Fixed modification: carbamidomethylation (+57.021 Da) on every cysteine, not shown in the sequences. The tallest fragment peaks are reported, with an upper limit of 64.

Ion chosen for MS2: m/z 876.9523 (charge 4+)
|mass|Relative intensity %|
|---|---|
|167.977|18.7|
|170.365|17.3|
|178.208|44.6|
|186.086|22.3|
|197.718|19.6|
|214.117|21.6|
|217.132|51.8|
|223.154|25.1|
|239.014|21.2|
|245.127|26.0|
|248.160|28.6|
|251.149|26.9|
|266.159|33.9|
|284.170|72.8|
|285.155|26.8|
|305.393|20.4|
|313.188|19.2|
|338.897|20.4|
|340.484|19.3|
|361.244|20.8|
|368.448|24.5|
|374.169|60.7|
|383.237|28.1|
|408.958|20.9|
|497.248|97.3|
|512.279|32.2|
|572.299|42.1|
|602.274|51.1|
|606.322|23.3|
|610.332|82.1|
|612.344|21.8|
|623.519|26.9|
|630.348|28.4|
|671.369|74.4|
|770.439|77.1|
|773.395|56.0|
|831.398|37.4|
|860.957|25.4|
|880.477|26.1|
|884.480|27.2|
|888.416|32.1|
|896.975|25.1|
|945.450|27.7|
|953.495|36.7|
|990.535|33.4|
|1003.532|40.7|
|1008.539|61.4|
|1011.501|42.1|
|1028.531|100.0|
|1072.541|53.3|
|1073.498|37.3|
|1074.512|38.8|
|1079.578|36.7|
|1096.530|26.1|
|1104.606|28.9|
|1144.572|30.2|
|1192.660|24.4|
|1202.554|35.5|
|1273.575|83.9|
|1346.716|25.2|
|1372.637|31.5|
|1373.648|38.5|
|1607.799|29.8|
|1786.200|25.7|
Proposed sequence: KLNTDVVNSGPFEVVNALDFNQIEHLVEVHK - probable
Mods: none; Chemical formula: C157H246N42O49; Theoretical neutral mass: 3503.8049 Da; Intensity explained: 32%; Bonds covered: 12 of 30; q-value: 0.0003; Source protein: NAD-dependent epimerase/dehydratase (Fjoh_1200, A5FKP2); Protein's organism: Flavobacterium johnsoniae; Neutral mass: 3503.780 Da
Fragment ions:
266.159: y2-H2O
284.170: y2
285.155: int VNA
313.188: int VVN
374.169: int PFE
383.237: y3
512.279: y4
572.299: b5
671.369: b6
770.439: b7
860.957: y14 2+
884.480: b8
953.495: y16 2+
990.535: y8
1011.501: b10-NH3
1028.531: b10
1607.799: y13

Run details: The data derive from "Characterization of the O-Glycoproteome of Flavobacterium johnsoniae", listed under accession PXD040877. The sample is from Flavobacterium johnsoniae UW101. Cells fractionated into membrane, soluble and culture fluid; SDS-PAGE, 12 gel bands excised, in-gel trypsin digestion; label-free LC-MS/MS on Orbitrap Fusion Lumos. Sample details: strain: UW101; material: soluble fraction; extract: SDS-PAGE gel bands, trypsin digest. Digest: trypsin. Which instrument? Orbitrap Fusion Lumos.